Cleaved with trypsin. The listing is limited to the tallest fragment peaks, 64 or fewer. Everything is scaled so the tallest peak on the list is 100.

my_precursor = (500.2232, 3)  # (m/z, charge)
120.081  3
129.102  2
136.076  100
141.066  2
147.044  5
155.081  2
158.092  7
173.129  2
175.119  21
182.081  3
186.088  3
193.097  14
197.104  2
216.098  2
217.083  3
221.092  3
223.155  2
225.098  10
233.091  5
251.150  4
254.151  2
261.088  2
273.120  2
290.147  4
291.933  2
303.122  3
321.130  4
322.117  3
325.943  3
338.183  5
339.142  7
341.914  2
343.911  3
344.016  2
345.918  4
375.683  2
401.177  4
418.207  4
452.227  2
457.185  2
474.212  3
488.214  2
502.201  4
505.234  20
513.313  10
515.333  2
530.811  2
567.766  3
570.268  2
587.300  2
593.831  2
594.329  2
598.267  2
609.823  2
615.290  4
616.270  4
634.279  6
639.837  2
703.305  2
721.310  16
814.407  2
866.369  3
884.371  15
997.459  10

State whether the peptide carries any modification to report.
Nope.

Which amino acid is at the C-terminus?
R = arginine.

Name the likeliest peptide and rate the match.
YNSHLYSESQDR
P(correct): 99%

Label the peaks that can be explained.
ion	m/z
imm(Y)	136.076
y1-NH3	158.092
y1	175.119
SH-CO internal	197.104
SQ internal	216.098
SE internal	217.083
HL-CO internal	223.155
SH internal	225.098
HL internal	251.150
b2-NH3	261.088
y2-NH3	273.120
y2	290.147
NSH-H2O internal	321.130
SHL internal	338.183
NSH internal	339.142
y3-NH3	401.177
y3	418.207
NSHL internal	452.227
a4	474.212
y4-NH3	488.214
b4	502.201
y4	505.234
y9²⁺	567.766
b5-NH3	598.267
b5	615.290
y5-H2O	616.270
y5	634.279
y6-H2O	703.305
y6	721.310
y7-H2O	866.369
y7	884.371
y8	997.459

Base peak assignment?
m/z 136.076 is labelled imm(Y), which refers to the immonium ion of tyrosine.

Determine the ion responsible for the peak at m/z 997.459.
The signal at m/z 997.459 corresponds to y8, namely the last 8 residues (LYSESQDR), charge 1+.

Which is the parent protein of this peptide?
3-methyl-2-oxobutanoate dehydrogenase (2-methylpropanoyl-transferring) (GCM10007049_32860, A0A918QAA8, Echinicola pacifica), residues 442 to 453.

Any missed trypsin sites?
No.